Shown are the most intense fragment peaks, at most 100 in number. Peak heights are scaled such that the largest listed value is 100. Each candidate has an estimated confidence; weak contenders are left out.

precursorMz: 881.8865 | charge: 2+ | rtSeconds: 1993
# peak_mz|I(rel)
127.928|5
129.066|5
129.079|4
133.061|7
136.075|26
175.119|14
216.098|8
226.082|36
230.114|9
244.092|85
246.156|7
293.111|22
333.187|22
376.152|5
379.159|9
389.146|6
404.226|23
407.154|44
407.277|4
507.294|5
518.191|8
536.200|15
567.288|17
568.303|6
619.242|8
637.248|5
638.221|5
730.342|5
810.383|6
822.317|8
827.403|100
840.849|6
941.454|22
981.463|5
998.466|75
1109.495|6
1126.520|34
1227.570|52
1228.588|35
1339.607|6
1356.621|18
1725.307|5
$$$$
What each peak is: {"136.075": "imm(Y)", "175.119": "y1", "216.098": "a2", "226.082": "b2-H2O", "230.114": "internal-TQ", "244.092": "b2", "246.156": "y2", "293.111": "internal-YE", "333.187": "y3", "379.159": "a3", "389.146": "b3-H2O", "404.226": "y4", "407.154": "b3", "518.191": "b4-H2O", "536.200": "b4", "567.288": "y5", "619.242": "b5-H2O", "637.248": "b5", "730.342": "y6", "810.383": "y7-NH3", "822.317": "b7", "827.403": "y7", "941.454": "y8", "998.466": "y9", "1109.495": "y10-NH3", "1126.520": "y10", "1227.570": "y11", "1339.607": "y12-NH3", "1356.621": "y12"}
Top candidate: [Formyl]-SQYETQGNPYYASAR (probable) / S[Formyl]QYETQGNPYYASAR (outside chance)
Localization is not certain.
Monoisotopic mass: 1761.7594 Da
Precursor error: -0.6 ppm
Explained intensity: 88%
From protein: Propionyl CoA carboxylase beta subunit (lpg1827, Q5ZUH1)
Protein positions: 483-497

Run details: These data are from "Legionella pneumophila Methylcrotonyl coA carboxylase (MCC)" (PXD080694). Species in the dataset: Legionella pneumophila subsp. pneumophila and Legionella pneumophila subsp. pneumophila str. Philadelphia 1. Sample conditions: strain: Philadelphia 1 (ATCC 33152); extract: StrepXT affinity purification, SDS-PAGE gel band. Cleavage enzyme: trypsin. Acquired on Orbitrap Exploris 240.